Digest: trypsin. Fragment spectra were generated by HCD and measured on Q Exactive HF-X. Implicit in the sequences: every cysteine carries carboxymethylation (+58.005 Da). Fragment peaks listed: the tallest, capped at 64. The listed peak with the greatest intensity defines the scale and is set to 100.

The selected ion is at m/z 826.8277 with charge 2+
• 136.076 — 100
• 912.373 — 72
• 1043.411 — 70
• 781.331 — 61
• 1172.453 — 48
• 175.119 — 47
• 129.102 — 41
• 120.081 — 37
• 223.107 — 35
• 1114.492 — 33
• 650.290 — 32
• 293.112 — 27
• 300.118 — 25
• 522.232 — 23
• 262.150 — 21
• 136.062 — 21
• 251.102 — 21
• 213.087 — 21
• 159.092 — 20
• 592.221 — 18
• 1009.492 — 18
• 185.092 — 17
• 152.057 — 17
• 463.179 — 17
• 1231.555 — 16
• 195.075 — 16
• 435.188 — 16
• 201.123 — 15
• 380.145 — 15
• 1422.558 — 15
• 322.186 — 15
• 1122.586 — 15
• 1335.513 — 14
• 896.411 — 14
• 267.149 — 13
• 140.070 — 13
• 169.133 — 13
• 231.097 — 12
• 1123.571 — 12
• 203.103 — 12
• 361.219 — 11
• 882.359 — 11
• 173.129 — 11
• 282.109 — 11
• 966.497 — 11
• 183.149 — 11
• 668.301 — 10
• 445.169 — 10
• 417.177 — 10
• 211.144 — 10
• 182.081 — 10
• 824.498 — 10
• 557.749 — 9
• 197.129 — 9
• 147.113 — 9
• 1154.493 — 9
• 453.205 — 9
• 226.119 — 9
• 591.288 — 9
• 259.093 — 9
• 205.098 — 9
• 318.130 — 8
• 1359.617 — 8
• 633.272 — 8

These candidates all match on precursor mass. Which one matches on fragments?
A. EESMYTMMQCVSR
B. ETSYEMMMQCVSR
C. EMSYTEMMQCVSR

B
Count the b and y ions that match: 8 for A, 13 for B and 7 for C.

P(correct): 99%
Peak identities: 136.08: imm(Y); 175.12: y1; 203.10: a2; 213.09: b2-18; 223.11: int(SY-28); 231.10: b2; 251.10: int(SY); 262.15: y2; 293.11: int(YE); 300.12: b3-18; 318.13: b3; 361.22: y3; 380.15: int(SYE); 463.18: b4-18; 522.23: y4; 592.22: b5-18; 650.29: y5; 781.33: y6; 912.37: y7; 1043.41: y8; 1172.45: y9; 1335.51: y10; 1422.56: y11